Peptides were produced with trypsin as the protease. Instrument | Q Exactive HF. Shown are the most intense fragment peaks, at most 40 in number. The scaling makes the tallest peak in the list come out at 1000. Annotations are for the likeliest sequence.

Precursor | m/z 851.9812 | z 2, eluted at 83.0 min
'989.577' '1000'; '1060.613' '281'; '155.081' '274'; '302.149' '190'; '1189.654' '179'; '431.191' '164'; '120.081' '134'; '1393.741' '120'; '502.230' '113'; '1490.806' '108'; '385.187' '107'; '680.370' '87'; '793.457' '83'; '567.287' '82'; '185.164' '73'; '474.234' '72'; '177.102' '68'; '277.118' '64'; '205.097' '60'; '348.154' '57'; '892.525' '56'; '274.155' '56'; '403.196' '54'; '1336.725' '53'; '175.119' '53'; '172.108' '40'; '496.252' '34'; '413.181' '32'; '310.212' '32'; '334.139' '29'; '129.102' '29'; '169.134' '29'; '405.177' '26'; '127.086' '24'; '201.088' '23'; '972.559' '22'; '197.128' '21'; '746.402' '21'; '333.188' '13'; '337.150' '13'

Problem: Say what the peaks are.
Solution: 175.119: y1 +R; 333.188: y3 +SA; 496.252: y4 +Y; 567.287: y5 +A; 680.370: y6 +L; 793.457: y7 +L; 892.525: y8 +V; 989.577: y9 +P; 1060.613: y10 +A; 1189.654: y11 +E; 1336.725: y12 +F; 1393.741: y13 +G; 1490.806: y14 +P; 310.212: b3 +LVP; 185.164: a2; 127.086: internal-PG-CO; 155.081: internal-PG; 169.134: internal-VP-CO; 177.102: internal-GF-CO; 197.128: internal-VP; 201.088: internal-EA; 205.097: internal-GF; 277.118: internal-FE; 302.149: internal-PGF; 334.139: internal-GFE; 348.154: internal-FEA; 405.177: internal-GFEA; 431.191: internal-PGFE; 502.230: internal-PGFEA; 120.081: immonium F

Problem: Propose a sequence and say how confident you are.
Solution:
1. LVPGFEAPVLLAYSAR - firm, 99%

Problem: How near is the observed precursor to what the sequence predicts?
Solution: Expected m/z 851.9800; deviation +1.4 ppm.

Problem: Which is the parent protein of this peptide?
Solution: Glutamine synthetase (SAMN04488557_1075, A0A1I7N2D0, Hyphomicrobium facile), residues 323 to 338.